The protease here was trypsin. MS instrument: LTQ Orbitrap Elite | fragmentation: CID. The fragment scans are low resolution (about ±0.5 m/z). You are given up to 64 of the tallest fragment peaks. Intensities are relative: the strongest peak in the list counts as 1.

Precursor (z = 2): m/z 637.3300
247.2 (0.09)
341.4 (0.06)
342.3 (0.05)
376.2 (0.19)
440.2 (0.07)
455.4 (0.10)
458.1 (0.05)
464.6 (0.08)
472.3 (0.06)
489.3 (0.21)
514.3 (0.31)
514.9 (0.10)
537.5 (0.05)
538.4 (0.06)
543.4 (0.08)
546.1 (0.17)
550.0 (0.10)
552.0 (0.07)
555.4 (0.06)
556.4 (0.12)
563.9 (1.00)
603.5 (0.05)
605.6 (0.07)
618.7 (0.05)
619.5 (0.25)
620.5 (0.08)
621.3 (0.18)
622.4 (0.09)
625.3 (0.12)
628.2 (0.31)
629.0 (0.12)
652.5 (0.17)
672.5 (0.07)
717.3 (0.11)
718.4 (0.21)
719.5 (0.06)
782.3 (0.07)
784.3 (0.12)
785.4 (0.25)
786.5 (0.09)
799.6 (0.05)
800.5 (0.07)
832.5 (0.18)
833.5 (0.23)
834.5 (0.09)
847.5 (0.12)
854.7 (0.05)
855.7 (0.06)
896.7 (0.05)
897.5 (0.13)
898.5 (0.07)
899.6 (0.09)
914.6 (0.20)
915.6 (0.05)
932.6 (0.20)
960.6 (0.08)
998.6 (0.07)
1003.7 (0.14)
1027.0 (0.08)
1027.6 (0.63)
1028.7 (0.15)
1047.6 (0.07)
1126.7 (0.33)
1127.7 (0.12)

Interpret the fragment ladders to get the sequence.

Since the precursor at m/z 637.3300 has charge 2+, its neutral mass is 1272.645 Da.

In the b series, reading runs from the N-terminus and begins at a proton (1.007):
b 472.3: +471.3 = residues left unassigned
b 543.4: +71.1 = A
b 672.5: +129.1 = E
b 785.4: +112.9 = L/I
b 914.6: +129.2 = E
b 1027.6: +113.0 = L/I
b 1126.7: +99.1 = V
Mass difference, last b ion to MH+ minus H2O: 128.9 = E

These singly charged ions give only part of the sequence: <gap 471.3>AELELVE. L is written for L/I.

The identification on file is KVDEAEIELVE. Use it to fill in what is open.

- KVDE: calculated 471.233, observed 471.3
Peptide mass: 1272.645 Da (calculated).

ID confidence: confident, 99%
Peak identities: y2 +VE 247.2, y4 +EL 489.3, b4 472.3, b5 +A 543.4, b6 +E 672.5, b7 +I 785.4, b8 +E 914.6, b9 +L 1027.6, b9(2+) 514.3, b10 +V 1126.7, b10(2+) 563.9, b4-NH3 455.4, b8-NH3 897.5, precursor-H2O(2+) 628.2, b7 13C 786.5, b8-NH3 13C 898.5, b8 13C 915.6, b9 13C 1028.7